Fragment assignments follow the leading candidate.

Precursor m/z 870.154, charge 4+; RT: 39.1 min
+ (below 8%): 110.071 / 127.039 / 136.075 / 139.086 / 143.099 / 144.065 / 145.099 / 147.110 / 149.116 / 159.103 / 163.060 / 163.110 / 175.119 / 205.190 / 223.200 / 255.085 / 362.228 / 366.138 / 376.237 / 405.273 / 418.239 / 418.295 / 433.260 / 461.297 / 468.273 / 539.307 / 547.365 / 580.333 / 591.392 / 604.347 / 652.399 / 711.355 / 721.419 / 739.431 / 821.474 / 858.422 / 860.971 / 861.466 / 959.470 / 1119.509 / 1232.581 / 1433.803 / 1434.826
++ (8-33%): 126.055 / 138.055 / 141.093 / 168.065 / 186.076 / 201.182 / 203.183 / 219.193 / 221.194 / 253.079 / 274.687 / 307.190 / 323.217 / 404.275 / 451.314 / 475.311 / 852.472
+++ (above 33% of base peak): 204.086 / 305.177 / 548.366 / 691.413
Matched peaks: no assignments
Likeliest peptide: no confident match

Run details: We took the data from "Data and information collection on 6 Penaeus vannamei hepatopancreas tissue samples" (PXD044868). Sample organism: Penaeus vannamei. Proteolysis: trypsin. Measurements were performed with Q Exactive HF as the instrument.